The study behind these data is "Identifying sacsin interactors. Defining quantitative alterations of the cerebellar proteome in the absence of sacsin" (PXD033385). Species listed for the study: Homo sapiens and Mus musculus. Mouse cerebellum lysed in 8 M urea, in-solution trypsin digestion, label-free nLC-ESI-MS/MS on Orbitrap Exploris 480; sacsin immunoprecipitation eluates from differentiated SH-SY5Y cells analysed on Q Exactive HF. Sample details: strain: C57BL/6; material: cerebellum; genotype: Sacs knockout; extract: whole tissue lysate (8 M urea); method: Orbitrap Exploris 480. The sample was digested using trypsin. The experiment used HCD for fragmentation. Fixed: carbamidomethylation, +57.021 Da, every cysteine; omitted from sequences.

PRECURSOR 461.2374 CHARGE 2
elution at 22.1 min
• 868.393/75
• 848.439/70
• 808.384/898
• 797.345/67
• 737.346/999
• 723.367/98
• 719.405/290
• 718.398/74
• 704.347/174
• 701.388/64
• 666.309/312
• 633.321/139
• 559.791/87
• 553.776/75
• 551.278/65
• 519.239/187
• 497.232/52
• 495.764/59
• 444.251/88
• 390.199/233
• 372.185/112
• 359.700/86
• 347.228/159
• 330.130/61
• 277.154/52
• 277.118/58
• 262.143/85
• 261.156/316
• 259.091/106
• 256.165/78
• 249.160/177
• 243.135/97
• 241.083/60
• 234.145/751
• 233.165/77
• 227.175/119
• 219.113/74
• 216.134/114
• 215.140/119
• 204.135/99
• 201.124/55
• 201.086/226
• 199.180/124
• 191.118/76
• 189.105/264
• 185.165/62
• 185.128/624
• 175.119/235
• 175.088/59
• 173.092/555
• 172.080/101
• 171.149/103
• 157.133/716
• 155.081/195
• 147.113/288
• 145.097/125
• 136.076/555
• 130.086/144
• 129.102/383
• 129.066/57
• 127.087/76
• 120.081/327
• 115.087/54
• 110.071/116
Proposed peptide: IAAFEEGGK (confident)
Mods: none
Molecular formula: C41H64N10O14
Calculated mass: 920.4603 Da
Precursor mass error: -0.1 ppm
Order not fixed by the main ion series: none
Peak annotations: y(1) = 147.113 | y(2) = 204.135 | y(3) = 261.156 | y(4) = 390.199 | y(5) = 519.239 | y(6) = 666.309 | y(7) = 737.346 | y(8) = 808.384 | b(2) = 185.128 | b(3) = 256.165 | y(1)-H2O = 129.102 | y(1)-NH3 = 130.086 | y(4)-H2O = 372.185 | a(2) = 157.133 | int AF-CO = 191.118 | int AF = 219.113 | int EE-H2O = 241.083 | int EE = 259.091 | int FE = 277.118 | imm F = 120.081